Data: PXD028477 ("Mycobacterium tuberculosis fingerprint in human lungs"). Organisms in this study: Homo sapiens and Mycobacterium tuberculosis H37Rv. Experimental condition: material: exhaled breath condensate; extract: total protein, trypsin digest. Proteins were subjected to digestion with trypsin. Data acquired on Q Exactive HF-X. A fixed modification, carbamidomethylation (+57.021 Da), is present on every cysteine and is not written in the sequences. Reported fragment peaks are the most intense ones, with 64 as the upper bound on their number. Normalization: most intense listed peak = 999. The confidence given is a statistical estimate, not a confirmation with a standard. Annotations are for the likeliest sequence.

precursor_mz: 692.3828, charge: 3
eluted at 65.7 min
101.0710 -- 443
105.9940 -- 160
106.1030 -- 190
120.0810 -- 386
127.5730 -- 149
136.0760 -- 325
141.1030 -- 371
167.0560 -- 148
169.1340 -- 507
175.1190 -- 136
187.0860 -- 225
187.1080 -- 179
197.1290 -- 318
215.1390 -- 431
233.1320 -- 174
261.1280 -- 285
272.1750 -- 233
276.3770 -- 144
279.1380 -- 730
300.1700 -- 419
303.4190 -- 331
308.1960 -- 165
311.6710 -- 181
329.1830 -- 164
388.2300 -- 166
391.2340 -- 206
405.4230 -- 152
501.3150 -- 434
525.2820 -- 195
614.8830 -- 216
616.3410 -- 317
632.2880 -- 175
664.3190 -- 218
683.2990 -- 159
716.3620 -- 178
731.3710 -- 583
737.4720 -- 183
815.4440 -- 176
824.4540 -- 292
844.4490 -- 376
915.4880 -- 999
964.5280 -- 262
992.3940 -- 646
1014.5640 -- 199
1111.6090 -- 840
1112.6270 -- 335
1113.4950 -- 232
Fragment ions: 175.12 [y1 +R]; 388.23 [y3 +VN]; 501.32 [y4 +L]; 616.34 [y5 +D]; 731.37 [y6 +D]; 844.45 [y7 +I]; 915.49 [y8 +A]; 1014.56 [y9 +V]; 1111.61 [y10 +P]; 824.45 [y15++]; 300.17 [b2 +LW]; 525.28 [b4 +QP]; 964.53 [b8]; 815.44 [y15-H2O++]; 272.18 [a2]; 308.20 [int PPL]; 101.07 [Imm-Q]
Candidate: LWQPPLTQPVAIDDLVNR
Conf.: 99%
Competing matches: n/a
Mods: none
Matched intensity: 43%
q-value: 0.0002
Source protein: ESX-5 secretion system protein EccC5 (eccC5, P9WNA5)
Location: 810-827
Taxon: Mycobacterium tuberculosis
Measured neutral mass: 2074.127 Da
Order not fixed by the main ion series: L1-W2, P5-Q8, V16-N17